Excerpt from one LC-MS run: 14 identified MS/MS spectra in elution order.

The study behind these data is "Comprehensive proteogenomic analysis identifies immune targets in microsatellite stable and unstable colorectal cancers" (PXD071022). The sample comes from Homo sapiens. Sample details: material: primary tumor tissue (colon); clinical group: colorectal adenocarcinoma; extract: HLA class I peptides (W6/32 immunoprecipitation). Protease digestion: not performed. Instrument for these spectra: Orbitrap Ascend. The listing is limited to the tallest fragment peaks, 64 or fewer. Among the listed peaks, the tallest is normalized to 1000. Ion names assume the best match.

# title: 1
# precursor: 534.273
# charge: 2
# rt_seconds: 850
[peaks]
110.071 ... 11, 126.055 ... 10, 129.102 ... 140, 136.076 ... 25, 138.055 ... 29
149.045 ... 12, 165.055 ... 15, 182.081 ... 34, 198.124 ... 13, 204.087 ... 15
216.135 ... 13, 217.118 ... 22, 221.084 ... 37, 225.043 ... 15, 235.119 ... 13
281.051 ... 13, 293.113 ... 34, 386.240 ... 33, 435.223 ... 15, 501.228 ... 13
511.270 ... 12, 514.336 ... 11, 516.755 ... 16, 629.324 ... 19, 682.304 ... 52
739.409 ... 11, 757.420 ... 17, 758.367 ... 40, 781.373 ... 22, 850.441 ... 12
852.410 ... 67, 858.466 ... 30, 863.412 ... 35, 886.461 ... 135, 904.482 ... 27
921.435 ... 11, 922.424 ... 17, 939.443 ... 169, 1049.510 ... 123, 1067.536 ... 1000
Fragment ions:
| m/z | ion |
|---|---|
| 136.08 | imm. Y |
| 182.08 | y1 |
| 198.12 | b2-H2O |
| 216.14 | b2 |
| 293.11 | y2-H2O |
| 386.24 | b4 |
| 435.22 | b8-NH3 2+ |
| 501.23 | internal-KNEE |
| 514.34 | b5 |
| 682.30 | y5 |
| 739.41 | b7-H2O |
| 757.42 | b7 |
| 781.37 | y6 |
| 852.41 | y7 |
| 858.47 | a8 |
| 886.46 | b8 |
| 921.44 | y8-H2O |
| 922.42 | y8-NH3 |
| 939.44 | y8 |
| 1067.54 | precursor |
ID: KSAVKNEEY
Assignment confidence: 99%
Molecular formula: C46H74N12O17; Source protein: Maternal embryonic leucine zipper kinase (MELK, Q14680); Residues: 430-438

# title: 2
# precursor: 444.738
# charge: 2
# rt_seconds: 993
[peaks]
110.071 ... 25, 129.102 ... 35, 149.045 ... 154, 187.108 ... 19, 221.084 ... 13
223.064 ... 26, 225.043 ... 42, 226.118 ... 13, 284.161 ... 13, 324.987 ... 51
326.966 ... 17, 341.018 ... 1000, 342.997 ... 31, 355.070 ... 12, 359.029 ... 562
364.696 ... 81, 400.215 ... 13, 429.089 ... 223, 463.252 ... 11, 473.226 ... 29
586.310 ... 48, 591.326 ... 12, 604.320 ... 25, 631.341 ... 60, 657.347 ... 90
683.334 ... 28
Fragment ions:
| m/z | ion |
|---|---|
| 110.07 | imm. H |
| 364.70 | b7 2+ |
| 400.22 | b8 2+ |
| 473.23 | b4 |
| 586.31 | b5 |
| 657.35 | b6 |
ID: HPTHLAAAA
Assignment confidence: 90%
Molecular formula: C39H61N13O11; Source protein: Nuclear receptor corepressor 1 (NCOR1, O75376); Residues: 1702-1710

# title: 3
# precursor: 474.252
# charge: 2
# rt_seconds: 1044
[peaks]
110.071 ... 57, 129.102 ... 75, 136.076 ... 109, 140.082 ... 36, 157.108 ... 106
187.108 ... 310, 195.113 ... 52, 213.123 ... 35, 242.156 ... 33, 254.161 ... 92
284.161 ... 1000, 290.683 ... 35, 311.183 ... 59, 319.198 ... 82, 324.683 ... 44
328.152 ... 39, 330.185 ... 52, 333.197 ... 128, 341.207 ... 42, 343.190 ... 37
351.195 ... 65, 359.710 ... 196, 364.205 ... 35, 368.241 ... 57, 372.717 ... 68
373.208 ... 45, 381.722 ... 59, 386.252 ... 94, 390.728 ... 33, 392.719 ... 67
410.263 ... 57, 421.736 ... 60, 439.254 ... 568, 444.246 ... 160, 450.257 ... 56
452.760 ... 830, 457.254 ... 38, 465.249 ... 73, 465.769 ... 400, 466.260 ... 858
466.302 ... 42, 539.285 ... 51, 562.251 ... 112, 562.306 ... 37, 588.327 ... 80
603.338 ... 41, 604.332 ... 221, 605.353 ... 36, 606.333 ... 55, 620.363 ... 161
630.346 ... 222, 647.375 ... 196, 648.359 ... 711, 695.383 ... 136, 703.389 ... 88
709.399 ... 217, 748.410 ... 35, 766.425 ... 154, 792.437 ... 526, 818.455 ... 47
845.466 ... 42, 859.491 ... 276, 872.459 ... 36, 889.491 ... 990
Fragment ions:
| m/z | ion |
|---|---|
| 136.08 | imm. Y |
| 242.16 | b4 2+ |
| 290.68 | b5 2+ |
| 368.24 | b3-H2O |
| 386.25 | b3 |
| 465.25 | precursor-H2O 2+ |
| 562.25 | y5 |
| 709.40 | b6 |
| 748.41 | b7-H2O |
| 766.43 | b7 |
ID: RTKPPEGY
Assignment confidence: 90%
Molecular formula: C42H66N12O13; Source protein: PDZ and LIM domain protein 3 (PDLIM3, Q53GG5); Residues: 348-355

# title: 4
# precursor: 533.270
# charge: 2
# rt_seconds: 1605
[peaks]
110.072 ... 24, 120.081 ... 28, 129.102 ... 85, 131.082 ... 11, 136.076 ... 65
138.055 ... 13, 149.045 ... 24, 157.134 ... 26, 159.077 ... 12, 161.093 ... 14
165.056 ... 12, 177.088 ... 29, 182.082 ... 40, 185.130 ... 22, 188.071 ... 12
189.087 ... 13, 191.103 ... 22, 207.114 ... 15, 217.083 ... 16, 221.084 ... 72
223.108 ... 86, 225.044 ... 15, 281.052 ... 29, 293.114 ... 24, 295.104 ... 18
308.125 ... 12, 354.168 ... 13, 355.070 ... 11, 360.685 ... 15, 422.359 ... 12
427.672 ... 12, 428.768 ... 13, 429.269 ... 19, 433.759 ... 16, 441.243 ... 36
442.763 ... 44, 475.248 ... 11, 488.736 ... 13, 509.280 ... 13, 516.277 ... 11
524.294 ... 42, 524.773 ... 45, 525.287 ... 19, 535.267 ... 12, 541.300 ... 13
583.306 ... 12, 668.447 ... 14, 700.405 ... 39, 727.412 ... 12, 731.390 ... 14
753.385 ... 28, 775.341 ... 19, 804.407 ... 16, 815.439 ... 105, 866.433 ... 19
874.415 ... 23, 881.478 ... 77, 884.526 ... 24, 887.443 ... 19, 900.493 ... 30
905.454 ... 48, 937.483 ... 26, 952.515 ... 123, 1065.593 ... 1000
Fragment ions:
| m/z | ion |
|---|---|
| 136.08 | imm. Y |
| 161.09 | y2 |
| 223.11 | a2 |
| 308.13 | b3 |
| 535.27 | b5 |
| 731.39 | b7 |
| 815.44 | y9 |
| 887.44 | b9-H2O |
| 905.45 | b9 |
ID: SYGARPVSSAA
Assignment confidence: 90%
Molecular formula: C45H72N14O16; Source protein: Keratin, type I cytoskeletal 18 (KRT18, P05783); Residues: 23-33

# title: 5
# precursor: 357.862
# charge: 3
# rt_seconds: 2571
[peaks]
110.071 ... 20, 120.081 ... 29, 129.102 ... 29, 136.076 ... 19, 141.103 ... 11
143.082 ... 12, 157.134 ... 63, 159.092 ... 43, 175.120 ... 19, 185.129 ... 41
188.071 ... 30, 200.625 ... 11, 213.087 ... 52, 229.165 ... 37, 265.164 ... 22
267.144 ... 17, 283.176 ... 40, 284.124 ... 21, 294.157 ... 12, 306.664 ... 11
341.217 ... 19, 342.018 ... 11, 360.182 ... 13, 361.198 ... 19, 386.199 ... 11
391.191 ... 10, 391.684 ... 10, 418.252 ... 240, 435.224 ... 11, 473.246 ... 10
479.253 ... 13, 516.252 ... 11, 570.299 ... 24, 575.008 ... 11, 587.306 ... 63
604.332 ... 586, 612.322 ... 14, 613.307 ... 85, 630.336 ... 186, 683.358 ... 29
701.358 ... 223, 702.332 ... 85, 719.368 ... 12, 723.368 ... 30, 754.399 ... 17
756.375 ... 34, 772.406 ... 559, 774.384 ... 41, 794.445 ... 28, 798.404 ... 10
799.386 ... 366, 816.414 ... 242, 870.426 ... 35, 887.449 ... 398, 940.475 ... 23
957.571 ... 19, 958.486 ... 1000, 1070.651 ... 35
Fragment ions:
| m/z | ion |
|---|---|
| 143.08 | internal-AA |
| 157.13 | a2 |
| 159.09 | imm. W |
| 185.13 | b2 |
| 213.09 | internal-PD |
| 284.12 | internal-APD |
| 294.16 | y4-NH3 2+ |
| 360.18 | y5 2+ |
| 361.20 | y2 |
| 435.22 | y7-H2O 2+ |
| 587.31 | y4-NH3 |
| 604.33 | y4 |
| 612.32 | internal-PDSRR |
| 702.33 | y5-NH3 |
| 798.40 | y6-H2O |
| 799.39 | y6-NH3 |
| 816.41 | y6 |
| 870.43 | y7-NH3 |
| 887.45 | y7 |
| 940.48 | y8-H2O |
| 958.49 | y8 |
ID: IAAPDSRRW
Assignment confidence: 99%
Molecular formula: C47H74N16O13; Source protein: Myelin protein zero-like protein 1 (MPZL1, O95297); Residues: 11-19

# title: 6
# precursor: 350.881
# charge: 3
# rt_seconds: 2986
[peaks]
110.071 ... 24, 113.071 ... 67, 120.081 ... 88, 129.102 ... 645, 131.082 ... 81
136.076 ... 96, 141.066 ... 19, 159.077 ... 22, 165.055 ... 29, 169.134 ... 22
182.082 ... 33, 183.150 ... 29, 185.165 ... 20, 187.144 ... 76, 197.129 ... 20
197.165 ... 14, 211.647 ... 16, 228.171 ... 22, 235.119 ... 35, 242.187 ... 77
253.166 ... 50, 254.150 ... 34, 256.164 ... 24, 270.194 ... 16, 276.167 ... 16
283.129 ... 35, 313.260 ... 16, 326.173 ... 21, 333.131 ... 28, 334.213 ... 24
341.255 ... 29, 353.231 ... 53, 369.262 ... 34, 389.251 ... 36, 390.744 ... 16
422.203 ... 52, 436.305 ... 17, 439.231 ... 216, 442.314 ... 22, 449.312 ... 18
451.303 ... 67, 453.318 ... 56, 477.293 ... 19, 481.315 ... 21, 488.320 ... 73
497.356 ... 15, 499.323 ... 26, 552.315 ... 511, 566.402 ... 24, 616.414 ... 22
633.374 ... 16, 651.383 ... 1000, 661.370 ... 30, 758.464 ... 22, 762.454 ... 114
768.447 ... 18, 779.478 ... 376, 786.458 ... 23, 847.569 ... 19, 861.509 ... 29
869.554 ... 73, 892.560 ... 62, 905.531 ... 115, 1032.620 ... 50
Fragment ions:
| m/z | ion |
|---|---|
| 131.08 | a2 |
| 136.08 | imm. Y |
| 141.07 | b2-H2O |
| 159.08 | b2 |
| 182.08 | y1 |
| 228.17 | internal-KV |
| 242.19 | internal-LK |
| 254.15 | b3-H2O |
| 270.19 | internal-LR |
| 283.13 | y2 |
| 341.26 | internal-LKV |
| 369.26 | internal-VLR |
| 422.20 | y3-NH3 |
| 439.23 | y3 |
| 481.32 | b5-H2O |
| 497.36 | internal-KVLR |
| 499.32 | b5 |
| 552.32 | y4 |
| 633.37 | y5-H2O |
| 651.38 | y5 |
| 762.45 | y6-NH3 |
| 779.48 | y6 |
| 869.55 | b8 |
| 892.56 | y7 |
ID: GTLKVLRTY
Assignment confidence: 99%
Molecular formula: C48H83N13O13

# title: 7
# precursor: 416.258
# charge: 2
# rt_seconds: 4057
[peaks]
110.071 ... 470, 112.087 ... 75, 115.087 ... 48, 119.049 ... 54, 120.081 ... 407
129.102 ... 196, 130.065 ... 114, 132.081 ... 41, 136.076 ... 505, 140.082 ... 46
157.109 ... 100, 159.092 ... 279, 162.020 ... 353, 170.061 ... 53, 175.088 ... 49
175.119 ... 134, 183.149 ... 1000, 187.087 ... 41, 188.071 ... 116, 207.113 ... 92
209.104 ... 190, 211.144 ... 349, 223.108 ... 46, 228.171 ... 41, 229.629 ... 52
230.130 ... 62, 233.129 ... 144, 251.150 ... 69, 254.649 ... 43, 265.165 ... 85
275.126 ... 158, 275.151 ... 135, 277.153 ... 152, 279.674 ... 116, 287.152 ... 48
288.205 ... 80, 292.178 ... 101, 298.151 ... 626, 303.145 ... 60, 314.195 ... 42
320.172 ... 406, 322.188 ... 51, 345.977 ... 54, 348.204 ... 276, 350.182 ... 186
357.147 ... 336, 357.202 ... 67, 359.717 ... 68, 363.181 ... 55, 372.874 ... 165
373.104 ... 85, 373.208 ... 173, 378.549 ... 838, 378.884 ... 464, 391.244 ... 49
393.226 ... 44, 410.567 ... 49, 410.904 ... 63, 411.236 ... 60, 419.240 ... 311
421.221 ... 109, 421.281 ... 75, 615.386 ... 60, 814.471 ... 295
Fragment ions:
| m/z | ion |
|---|---|
| 110.07 | imm. H |
| 183.15 | a2 |
| 211.14 | b2 |
| 254.65 | y5 2+ |
| 298.15 | y3 |
| 322.19 | internal-LHA |
| 348.20 | internal-PLH |
| 359.72 | y7 2+ |
| 393.23 | y4-H2O |
| 411.24 | y4 |
| 419.24 | internal-PLHA |
| 421.28 | b4 |
ID: LPLPLHAA
Assignment confidence: 95%
Molecular formula: C40H66N10O9; Source protein: Amyloid beta precursor protein binding family B member 1 (APBB1, O00213); Residues: 24-31

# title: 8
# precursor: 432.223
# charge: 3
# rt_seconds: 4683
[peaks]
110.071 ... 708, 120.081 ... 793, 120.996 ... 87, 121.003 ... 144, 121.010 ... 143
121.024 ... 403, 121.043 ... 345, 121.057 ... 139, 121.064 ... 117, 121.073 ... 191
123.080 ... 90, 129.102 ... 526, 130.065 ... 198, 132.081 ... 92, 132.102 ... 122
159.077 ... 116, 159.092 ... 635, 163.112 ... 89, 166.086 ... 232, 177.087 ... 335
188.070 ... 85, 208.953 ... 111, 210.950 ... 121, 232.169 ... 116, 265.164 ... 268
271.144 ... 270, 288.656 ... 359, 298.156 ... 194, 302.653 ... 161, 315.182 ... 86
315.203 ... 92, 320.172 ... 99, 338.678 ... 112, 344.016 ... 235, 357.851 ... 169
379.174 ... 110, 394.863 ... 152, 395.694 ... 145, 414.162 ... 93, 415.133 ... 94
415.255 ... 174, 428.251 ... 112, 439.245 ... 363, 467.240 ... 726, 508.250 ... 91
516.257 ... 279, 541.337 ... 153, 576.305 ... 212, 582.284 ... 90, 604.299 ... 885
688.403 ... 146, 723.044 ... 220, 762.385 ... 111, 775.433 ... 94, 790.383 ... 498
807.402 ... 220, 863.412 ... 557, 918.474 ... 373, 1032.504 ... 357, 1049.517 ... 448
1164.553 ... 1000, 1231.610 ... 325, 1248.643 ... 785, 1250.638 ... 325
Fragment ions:
| m/z | ion |
|---|---|
| 110.07 | imm. H |
| 120.08 | imm. F |
| 132.10 | y1 |
| 159.09 | imm. W |
| 302.65 | b4 2+ |
| 320.17 | b2 |
| 395.69 | b5 2+ |
| 439.25 | a3 |
| 467.24 | b3 |
| 516.26 | b7-H2O 2+ |
| 576.31 | a4 |
| 582.28 | b8 2+ |
| 604.30 | b4 |
| 762.39 | a5 |
| 790.38 | b5 |
| 918.47 | b6 |
| 1049.52 | b7 |
ID: RYFHWKMNL
Assignment confidence: 99%
Molecular formula: C62H87N17O12S; Source protein: Golgi pH regulator A (GPR89A, B7ZAQ6); Residues: 71-79

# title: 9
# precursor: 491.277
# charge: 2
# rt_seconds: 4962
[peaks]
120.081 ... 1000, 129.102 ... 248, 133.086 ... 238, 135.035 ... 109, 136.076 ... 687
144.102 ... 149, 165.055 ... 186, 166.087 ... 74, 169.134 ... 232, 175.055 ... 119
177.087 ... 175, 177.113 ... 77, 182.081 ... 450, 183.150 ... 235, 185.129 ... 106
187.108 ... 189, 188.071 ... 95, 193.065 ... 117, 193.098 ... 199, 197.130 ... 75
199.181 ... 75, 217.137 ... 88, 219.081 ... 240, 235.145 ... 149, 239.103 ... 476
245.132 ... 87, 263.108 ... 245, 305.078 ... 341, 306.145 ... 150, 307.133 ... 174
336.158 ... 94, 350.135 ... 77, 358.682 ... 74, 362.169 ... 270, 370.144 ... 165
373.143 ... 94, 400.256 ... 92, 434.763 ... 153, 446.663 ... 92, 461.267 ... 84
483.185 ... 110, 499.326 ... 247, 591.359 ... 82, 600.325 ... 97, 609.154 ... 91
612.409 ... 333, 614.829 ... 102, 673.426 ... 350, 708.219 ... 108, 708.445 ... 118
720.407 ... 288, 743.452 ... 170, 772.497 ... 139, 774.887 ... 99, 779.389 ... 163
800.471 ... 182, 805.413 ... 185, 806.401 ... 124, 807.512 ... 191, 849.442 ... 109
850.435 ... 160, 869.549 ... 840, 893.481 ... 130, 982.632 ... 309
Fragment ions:
| m/z | ion |
|---|---|
| 136.08 | imm. Y |
| 182.08 | y1 |
| 239.10 | y2 |
| 370.14 | y3 |
| 499.33 | b5 |
| 612.41 | b6 |
| 743.45 | b7 |
| 800.47 | b8 |
ID: KSLGIIMGY
Assignment confidence: 98%
Molecular formula: C45H76N10O12S; Source protein: RAB11-binding protein RELCH (RELCH, Q9P260); Residues: 662-670

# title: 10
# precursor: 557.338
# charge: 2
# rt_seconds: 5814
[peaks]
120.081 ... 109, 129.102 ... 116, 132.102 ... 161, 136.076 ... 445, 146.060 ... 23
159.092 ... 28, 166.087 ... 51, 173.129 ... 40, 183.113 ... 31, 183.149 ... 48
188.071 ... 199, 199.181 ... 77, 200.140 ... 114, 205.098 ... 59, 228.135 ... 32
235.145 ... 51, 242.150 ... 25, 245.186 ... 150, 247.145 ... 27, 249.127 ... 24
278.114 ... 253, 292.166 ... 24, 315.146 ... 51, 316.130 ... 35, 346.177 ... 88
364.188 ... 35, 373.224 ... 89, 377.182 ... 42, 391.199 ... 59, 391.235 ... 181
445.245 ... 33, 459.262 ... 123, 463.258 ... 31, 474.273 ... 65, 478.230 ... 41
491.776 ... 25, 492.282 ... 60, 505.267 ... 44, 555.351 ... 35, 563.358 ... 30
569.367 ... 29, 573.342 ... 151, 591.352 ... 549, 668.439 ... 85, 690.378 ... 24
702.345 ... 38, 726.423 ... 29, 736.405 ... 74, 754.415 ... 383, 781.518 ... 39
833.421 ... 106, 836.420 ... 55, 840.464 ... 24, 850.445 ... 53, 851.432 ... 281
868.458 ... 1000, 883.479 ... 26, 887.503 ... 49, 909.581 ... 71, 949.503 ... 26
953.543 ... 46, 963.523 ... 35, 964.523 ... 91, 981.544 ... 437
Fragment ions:
| m/z | ion |
|---|---|
| 159.09 | imm. W |
| 199.18 | a2 |
| 205.10 | y1 |
| 315.15 | y2-H2O |
| 316.13 | y2-NH3 |
| 492.28 | y8-NH3 2+ |
| 569.37 | b5 |
| 668.44 | b6 |
| 781.52 | b7 |
| 887.50 | y7 |
| 909.58 | b8 |
ID: IIKDVVLQW
Assignment confidence: 90%
Molecular formula: C54H88N12O13; Source protein: Misshapen-like kinase 1 (MINK1, Q8N4C8); Residues: 1243-1251
Probably co-isolated: KYVTVYNLI [z=2] - y1 132.10, y2 245.19, b2 292.17, b3 391.24, b5 591.35, b6 754.42, b7 868.46, b8 981.54

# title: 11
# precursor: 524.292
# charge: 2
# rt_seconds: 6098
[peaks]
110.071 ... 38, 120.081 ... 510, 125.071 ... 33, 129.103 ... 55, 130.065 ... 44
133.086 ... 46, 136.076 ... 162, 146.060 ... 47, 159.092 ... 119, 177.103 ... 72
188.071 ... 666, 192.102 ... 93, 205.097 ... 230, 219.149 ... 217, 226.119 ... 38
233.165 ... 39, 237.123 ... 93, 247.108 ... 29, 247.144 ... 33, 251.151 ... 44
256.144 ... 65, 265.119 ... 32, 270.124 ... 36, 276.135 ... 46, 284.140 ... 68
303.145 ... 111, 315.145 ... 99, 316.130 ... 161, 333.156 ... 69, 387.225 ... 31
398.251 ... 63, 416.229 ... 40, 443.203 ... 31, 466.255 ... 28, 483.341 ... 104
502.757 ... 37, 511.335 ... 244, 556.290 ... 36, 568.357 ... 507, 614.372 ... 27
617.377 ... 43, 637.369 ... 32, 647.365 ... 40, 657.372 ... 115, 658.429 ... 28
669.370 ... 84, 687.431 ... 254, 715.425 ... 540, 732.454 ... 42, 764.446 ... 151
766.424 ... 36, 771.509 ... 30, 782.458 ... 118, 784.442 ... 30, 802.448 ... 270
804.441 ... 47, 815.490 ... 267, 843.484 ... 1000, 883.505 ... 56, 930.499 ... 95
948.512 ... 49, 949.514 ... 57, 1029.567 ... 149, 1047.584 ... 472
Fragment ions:
| m/z | ion |
|---|---|
| 120.08 | imm. F |
| 159.09 | imm. W |
| 205.10 | y1 |
| 276.14 | internal-FQ |
| 315.15 | y2-H2O |
| 316.13 | y2-NH3 |
| 333.16 | y2 |
| 398.25 | b4 |
| 483.34 | a5 |
| 511.34 | b5 |
| 568.36 | b6 |
| 687.43 | a7 |
| 715.43 | b7 |
| 815.49 | a8 |
| 843.48 | b8 |
ID: RALGIGFQW
Assignment confidence: 99%
Molecular formula: C50H74N14O11; Source protein: Anthrax toxin receptor 1 (ANTXR1, Q9H6X2); Residues: 7-15
Probably co-isolated: VFSTVVIHF [z=2] - b2 247.14, y2 303.15, y3 416.23, y7 802.45, b8 883.51, y8 949.51

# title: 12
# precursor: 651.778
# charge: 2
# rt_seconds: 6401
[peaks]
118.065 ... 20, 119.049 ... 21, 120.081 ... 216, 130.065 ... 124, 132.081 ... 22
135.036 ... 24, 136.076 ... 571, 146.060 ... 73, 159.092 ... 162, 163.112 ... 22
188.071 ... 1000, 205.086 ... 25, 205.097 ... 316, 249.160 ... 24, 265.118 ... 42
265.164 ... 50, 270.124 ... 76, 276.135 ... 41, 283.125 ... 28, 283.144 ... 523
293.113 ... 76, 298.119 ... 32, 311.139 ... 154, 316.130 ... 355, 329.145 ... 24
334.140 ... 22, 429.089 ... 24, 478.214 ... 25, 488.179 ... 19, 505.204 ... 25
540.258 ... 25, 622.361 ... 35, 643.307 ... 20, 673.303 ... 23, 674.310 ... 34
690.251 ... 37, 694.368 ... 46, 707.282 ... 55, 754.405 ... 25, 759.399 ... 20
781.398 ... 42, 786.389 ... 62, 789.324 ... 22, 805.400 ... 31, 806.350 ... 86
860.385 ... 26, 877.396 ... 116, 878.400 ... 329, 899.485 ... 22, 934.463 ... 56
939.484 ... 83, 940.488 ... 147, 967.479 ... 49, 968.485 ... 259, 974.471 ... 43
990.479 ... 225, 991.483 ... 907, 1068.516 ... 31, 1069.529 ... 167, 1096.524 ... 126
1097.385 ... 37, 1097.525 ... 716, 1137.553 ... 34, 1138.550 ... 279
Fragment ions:
| m/z | ion |
|---|---|
| 120.08 | imm. F |
| 136.08 | imm. Y |
| 159.09 | imm. W |
| 205.10 | y1 |
| 316.13 | y2-H2O |
| 329.15 | internal-NDV |
| 334.14 | y2 |
| 478.21 | b4 |
| 505.20 | internal-FQND |
| 690.25 | b6-NH3 |
| 707.28 | b6 |
| 789.32 | b7-NH3 |
| 806.35 | b7 |
ID: MAFQNDVYEW
Assignment confidence: 99%
Molecular formula: C60H79N13O18S; Source protein: Stearoyl-CoA desaturase (SCD, O00767); Residues: 144-153
Probably co-isolated: YFINRSWEW [z=2] - b2 311.14, b5 694.37, b6 781.40, y6 877.40, b7 967.48, y7 990.48, b8 1096.52, y8 1137.55

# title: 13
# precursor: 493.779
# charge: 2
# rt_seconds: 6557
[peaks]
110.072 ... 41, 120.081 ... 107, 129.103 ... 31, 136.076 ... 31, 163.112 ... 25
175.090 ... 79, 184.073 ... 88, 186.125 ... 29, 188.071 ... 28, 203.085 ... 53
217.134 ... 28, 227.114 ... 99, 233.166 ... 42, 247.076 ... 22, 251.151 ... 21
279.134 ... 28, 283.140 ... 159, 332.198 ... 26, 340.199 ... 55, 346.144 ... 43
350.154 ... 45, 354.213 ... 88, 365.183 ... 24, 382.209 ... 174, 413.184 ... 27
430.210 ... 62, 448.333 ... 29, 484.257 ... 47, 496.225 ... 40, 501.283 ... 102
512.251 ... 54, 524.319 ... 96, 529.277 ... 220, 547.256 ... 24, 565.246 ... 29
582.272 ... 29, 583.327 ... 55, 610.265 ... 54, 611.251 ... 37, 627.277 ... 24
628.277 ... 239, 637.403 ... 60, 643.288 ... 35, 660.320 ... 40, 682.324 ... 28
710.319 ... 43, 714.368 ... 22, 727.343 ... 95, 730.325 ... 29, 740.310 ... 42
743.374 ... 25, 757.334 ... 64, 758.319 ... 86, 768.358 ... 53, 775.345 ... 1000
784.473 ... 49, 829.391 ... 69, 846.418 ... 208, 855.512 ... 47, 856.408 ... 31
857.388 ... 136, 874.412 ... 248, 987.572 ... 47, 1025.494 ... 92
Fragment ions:
| m/z | ion |
|---|---|
| 110.07 | imm. H |
| 120.08 | imm. F |
| 175.09 | a2 |
| 203.09 | b2 |
| 227.11 | y2 |
| 340.20 | y3 |
| 350.15 | b3 |
| 524.32 | y5 |
| 637.40 | y6 |
| 784.47 | y7 |
| 855.51 | y8 |
ID: MAFLAIIHA
Assignment confidence: 90%
Molecular formula: C47H75N11O10S; Source protein: Nesprin-2 (SYNE2, Q8WXH0); Residues: 214-222

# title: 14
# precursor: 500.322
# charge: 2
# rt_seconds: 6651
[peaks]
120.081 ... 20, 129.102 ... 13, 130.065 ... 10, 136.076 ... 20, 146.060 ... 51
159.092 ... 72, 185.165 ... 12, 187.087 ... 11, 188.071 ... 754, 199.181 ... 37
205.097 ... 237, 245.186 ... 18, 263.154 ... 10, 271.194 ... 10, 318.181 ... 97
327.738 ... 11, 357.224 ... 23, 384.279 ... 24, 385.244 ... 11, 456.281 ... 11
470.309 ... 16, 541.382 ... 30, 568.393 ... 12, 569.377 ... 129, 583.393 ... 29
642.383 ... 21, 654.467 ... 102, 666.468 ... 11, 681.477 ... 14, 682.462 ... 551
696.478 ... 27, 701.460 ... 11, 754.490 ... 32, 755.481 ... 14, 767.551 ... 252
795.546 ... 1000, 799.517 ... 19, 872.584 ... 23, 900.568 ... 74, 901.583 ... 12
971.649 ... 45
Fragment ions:
| m/z | ion |
|---|---|
| 159.09 | imm. W |
| 187.09 | y1-H2O |
| 205.10 | y1 |
| 318.18 | y2 |
| 357.22 | b3 |
| 470.31 | b4 |
| 541.38 | a5 |
| 569.38 | b5 |
| 654.47 | a6 |
| 682.46 | b6 |
| 767.55 | a7 |
| 795.55 | b7 |
| 799.52 | y6 |
| 900.57 | y7 |
ID: VTRIVLLW
Assignment confidence: 99%
Molecular formula: C49H82N12O10; Source protein: Rap guanine nucleotide exchange factor 6 (RAPGEF6, Q8TEU7); Residues: 474-481